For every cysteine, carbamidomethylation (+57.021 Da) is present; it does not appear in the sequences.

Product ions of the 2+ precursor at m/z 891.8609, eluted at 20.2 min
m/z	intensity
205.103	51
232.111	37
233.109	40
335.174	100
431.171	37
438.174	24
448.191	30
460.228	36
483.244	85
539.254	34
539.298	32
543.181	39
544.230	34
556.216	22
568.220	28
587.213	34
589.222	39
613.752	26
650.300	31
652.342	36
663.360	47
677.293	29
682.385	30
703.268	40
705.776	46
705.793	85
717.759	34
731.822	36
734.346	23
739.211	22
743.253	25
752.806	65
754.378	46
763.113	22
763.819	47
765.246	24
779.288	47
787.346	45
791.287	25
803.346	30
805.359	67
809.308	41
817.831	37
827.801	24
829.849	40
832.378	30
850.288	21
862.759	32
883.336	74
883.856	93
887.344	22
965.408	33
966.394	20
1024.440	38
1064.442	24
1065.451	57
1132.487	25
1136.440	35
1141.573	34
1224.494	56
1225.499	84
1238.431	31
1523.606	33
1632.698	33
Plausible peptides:
- CVNGQCVCHEGFMGK, probability 99%
Modifications: only the fixed ones | Formula: C71H111N23O23S4 | Precursor mass error: -1.9 ppm | Intensity explained: 26% | Cleavages seen: 7 of 14 | Protein: Tenascin (TNC, P24821) | Residues: 542-556 | Species: Homo sapiens | Precursor neutral mass: 1781.707 Da | Stretches of unproven order: C1-V2, N3-G4, C6-V7, H9-E10, G11-F12, M13-K15
Annotated peaks:
232.111  a2
335.174  y3
431.171  b4
539.254  y5
650.300  y6-H2O
787.346  y7-H2O
803.346  y14-NH3 2+
805.359  y7
883.336  precursor-NH3 2+
965.408  y8
1224.494  y10
1225.499  y10 isotope
1523.606  y13

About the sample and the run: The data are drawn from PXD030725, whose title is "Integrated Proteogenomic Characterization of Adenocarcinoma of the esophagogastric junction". Source species: Homo sapiens. Experimental condition: material: esophagogastric junction tissue. enzyme=trypsin. Note that the instrument was autoflex.